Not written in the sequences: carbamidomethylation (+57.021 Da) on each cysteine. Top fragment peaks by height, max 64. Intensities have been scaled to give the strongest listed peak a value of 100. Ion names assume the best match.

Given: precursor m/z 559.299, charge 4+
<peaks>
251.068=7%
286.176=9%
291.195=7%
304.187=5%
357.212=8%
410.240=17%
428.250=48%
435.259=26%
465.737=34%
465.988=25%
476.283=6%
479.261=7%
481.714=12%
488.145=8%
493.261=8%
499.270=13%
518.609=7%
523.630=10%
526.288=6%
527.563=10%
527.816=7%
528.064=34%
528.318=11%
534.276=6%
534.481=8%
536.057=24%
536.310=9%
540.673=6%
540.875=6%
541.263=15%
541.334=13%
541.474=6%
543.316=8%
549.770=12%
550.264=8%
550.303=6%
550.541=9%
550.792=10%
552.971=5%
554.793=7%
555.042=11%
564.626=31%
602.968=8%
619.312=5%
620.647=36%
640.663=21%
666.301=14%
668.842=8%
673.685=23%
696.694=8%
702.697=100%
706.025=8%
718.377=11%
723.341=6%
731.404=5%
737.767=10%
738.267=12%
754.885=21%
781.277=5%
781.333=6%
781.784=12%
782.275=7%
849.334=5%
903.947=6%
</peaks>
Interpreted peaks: 702.697: y19^3+, 564.626: y15^3+, 673.685: y18^3+, 640.663: y17^3+, 666.301: y5, 555.042: precursor-NH3^4+, 718.377: y12^2+, 523.630: b15^3+, 543.316: b5, 602.968: y16^3+, 668.842: y11^2+, 554.793: precursor-H2O^4+, 903.947: y16^2+, 526.288: b5-NH3, 781.333: y6
Interpretation: KSVIDAGQVARKTVDACRPY 90%
Formula: C95H160N30O30S
Calculated monoisotopic mass: 2233.1637 Da
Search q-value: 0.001
Measured neutral mass: 2233.167 Da
Order not fixed by the main ion series: A6-Q8, A10-V14, A16-Y20

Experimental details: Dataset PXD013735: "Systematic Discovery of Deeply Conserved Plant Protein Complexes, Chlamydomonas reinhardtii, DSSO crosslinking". The analysed material came from Chlamydomonas reinhardtii. Experimental condition: run type: fraction series; strain: UTEX 90; material: whole-cell native extract; treatment: DSSO crosslinking (0.5 mM, 1 hour); extract: size exclusion chromatography fraction of native extract; fraction: SEC fraction 15. Digest: chymotrypsin. Precursors were fragmented using CID; instrument: Orbitrap Fusion Lumos.